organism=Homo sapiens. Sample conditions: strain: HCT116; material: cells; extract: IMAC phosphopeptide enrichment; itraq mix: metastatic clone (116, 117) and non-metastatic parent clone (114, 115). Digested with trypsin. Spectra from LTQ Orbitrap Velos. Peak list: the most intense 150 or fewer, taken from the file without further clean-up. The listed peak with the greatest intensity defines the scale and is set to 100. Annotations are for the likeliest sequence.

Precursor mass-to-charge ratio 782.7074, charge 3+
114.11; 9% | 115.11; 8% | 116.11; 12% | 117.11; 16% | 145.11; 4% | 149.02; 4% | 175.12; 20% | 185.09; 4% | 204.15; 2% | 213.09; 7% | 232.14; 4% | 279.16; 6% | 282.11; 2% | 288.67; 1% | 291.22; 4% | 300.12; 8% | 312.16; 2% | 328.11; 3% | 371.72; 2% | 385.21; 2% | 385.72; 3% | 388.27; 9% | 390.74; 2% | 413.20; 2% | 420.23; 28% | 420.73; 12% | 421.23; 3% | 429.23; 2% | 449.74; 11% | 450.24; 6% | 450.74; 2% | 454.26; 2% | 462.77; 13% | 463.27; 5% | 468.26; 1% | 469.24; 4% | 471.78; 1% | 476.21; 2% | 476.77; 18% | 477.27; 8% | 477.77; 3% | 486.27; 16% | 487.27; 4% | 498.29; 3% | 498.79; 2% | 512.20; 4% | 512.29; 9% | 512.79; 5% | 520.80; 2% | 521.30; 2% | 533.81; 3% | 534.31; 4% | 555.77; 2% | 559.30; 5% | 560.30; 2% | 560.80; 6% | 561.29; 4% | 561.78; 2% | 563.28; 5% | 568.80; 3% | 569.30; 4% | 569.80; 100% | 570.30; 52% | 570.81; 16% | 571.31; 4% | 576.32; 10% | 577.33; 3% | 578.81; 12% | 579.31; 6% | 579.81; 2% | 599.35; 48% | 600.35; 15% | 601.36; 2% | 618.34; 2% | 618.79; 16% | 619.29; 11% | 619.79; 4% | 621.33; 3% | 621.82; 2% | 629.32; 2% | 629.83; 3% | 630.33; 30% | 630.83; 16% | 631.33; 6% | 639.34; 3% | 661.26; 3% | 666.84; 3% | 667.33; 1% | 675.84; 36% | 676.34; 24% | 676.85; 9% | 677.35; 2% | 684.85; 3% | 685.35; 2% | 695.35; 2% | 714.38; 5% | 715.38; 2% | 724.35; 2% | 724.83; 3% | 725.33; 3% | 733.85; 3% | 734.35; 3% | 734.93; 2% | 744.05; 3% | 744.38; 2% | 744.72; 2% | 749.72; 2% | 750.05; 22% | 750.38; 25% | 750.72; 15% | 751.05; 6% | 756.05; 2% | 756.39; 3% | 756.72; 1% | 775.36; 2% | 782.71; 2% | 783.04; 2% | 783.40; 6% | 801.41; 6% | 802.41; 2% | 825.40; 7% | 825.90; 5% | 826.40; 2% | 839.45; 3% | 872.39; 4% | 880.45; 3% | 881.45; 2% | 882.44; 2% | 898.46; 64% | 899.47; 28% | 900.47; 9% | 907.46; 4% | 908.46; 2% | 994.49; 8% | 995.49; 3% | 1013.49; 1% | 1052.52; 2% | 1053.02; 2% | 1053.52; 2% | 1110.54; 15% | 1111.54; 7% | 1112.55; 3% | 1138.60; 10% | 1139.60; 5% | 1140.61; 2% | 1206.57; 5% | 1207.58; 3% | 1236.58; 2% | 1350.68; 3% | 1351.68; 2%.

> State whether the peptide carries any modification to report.
Yes. On the peptide: an iTRAQ 4-plex tag on the N-terminus and phosphorylation on S7.

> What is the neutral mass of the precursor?
Computed: 2345.100 Da. Method: (m/z − 1.00728) × 3.

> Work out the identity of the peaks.
y1 = 175.12, y4 = 486.27, y5 = 599.35, y6 = 714.38, y7 = 801.41, y8 = 898.46, y8^2 = 449.74, y9 = 1013.49, y10 = 1110.54, y10^2 = 555.77, b1 = 232.14, b4 = 576.32, b4^2 = 288.67, b6^2 = 385.72, b10 = 1236.58, b10^2 = 618.79, b12^2 = 724.83, y4-18 = 468.26, y4-17 = 469.24, y8-18 = 880.45, b4-17 = 559.30, b7-98 = 839.45, b8-98^2 = 476.77, b9-98^2 = 512.29, b10-98 = 1138.60, b10-98^2 = 569.80, b12-98 = 1350.68, b12-98^2 = 675.84, b15-98^2 = 825.40, a1 = 204.15, prec-98^3 = 750.05, prec^3 = 782.71, internal PS = 185.09, internal DP = 213.09, internal DPS-18 = 282.11, internal DPS = 300.12, internal PVD = 312.16, internal DPD = 328.11, internal PSDL = 413.20, internal PDPSD = 512.20, internal PPS(+79.97)IAD = 661.26, cleaved tag = 145.11, reporter = 114.11, reporter = 115.11, reporter = 116.11, reporter = 117.11, y8^2 isotope = 450.24, y8^2 2nd isotope = 450.74, b8-98^2 isotope = 477.27, b8-98^2 2nd isotope = 477.77, y4 isotope = 487.27, b9-98^2 isotope = 512.79, b4-17 isotope = 560.30, b10-98^2 isotope = 570.30, b10-98^2 2nd isotope = 570.81, b10-98^2 3rd isotope = 571.31, b4 isotope = 577.33, y5 isotope = 600.35, y5 2nd isotope = 601.36, b10^2 isotope = 619.29, b10^2 2nd isotope = 619.79, b12-98^2 isotope = 676.34, b12-98^2 2nd isotope = 676.85, b12-98^2 3rd isotope = 677.35, y6 isotope = 715.38, b12^2 isotope = 725.33, prec-98^3 isotope = 750.38, prec-98^3 2nd isotope = 750.72, prec-98^3 3rd isotope = 751.05, y7 isotope = 802.41, b15-98^2 isotope = 825.90, b15-98^2 2nd isotope = 826.40, y8 isotope = 899.47, y8 2nd isotope = 900.47, y10 isotope = 1111.54, y10 2nd isotope = 1112.55, b10-98 isotope = 1139.60, b10-98 2nd isotope = 1140.61, b12-98 isotope = 1351.68

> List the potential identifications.
(+144.10)-SSTRPPS(+79.97)IADPDPSDLPVDR
Assignment confidence: near certain, 99%